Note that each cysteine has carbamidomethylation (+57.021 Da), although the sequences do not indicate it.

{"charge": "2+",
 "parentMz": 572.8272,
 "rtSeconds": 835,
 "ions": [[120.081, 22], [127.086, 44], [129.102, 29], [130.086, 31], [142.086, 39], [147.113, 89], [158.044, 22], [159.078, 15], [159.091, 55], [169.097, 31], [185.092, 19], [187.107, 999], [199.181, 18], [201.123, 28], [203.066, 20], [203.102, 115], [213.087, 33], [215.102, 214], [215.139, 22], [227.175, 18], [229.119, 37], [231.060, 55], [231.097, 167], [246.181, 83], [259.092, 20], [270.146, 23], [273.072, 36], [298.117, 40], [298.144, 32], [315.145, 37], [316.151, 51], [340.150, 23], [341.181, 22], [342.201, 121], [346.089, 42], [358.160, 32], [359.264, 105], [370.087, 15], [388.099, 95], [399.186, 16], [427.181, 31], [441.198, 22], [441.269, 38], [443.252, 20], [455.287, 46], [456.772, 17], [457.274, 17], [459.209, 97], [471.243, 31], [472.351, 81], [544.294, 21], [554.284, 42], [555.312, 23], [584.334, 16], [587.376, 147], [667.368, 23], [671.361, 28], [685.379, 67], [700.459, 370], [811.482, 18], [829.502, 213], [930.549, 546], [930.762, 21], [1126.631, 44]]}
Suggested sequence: DVTEIDILVK
Est. probability: 0.99
Also possible: none
Chemical formula: C51H89N11O18 | Theoretical neutral mass: 1143.6387 Da | Precursor mass error: +1.0 ppm | Intensity explained: 79% | Bonds covered: 8 of 9 | Measured neutral mass: 1143.640 Da
Peak assignments:
y1: 147.113
y2: 246.181
y3: 359.264
y4: 472.351
y5: 587.376
y6: 700.459
y7: 829.502
y8: 930.549
b2: 215.102
b3: 316.151
y1-H2O: 129.102
y1-NH3: 130.086
y8-H2O++: 456.772
b4-H2O: 427.181
a2: 187.107
internal IL-CO: 199.181
internal VT: 201.123
internal TE-CO: 203.102
internal TE-H2O: 213.087
internal IL: 227.175
internal ID: 229.119
internal TE: 231.097
internal EID-H2O: 340.150
internal IDI: 342.201
internal EID: 358.160
internal DILV: 441.269
internal VTEI: 443.252
internal IDIL: 455.287
internal TEID: 459.209
internal EIDI: 471.243
y8-H2O++ 13C: 457.274

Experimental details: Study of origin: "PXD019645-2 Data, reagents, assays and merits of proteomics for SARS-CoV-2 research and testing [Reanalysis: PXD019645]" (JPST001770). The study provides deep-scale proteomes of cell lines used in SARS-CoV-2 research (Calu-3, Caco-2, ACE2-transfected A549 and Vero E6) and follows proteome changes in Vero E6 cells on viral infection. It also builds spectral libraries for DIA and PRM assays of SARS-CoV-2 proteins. Digestion enzyme: trypsin. The mass spectrometer used for acquisition was Orbitrap Fusion Lumos.